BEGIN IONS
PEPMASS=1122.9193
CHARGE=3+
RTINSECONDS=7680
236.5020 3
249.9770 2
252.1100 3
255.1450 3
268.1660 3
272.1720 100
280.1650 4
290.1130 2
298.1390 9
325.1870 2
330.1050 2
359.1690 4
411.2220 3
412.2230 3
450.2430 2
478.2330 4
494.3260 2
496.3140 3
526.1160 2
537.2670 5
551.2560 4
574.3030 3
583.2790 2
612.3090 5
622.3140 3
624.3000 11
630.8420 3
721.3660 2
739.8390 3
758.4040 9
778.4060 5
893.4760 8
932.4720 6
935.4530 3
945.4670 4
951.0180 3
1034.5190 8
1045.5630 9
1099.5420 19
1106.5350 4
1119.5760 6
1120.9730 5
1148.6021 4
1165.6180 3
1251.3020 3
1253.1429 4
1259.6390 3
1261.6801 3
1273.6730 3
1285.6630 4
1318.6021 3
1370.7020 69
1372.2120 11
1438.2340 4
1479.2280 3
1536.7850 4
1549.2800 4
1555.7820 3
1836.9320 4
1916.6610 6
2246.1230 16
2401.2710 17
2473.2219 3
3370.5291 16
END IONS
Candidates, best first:
1) SPLGGPDPAELLLMGSYLGKPGPPEPALPQDPR: 90%
Modified residues: none; Precursor error: +0.9 ppm; Bond coverage: 10 of 32; Neutral mass: 3365.736 Da; Order not shown by the fragments: S1-G5, P6-D7, P8-L11, L12-L18, G19-K20, G22-P23, P24-E25, P26-L28, P29-D31, P32-R33
Annotation:
ion	m/z
y2	272.1720
y13	1370.7020
y26^2	1372.2120
b7	624.3000
int. PAE	298.1390
b11	1034.5190
y8	893.4760
y10	1119.5760
y15^2	778.4060
y5	612.3090
int. PLGGPD	537.2670
b3-18	280.1650
y18-18^2	951.0180
y12	1273.6730
b5	412.2230
int. PALPQD	622.3140
y2-17	255.1450
int. PLG	268.1660
int. PAEL	411.2220
int. PLGG	325.1870

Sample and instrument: The biological material was derived from Rattus norvegicus. NGF-differentiated PC12 cells were lysed in 8 M urea, reduced, alkylated and digested with trypsin/Lys-C; phosphopeptides were enriched with TiO2. Nano-LC on a PepMap C18 column, 180 min gradient, Q Exactive, label-free quantification. enzyme=trypsin. The experiment used Q Exactive as its mass spectrometer.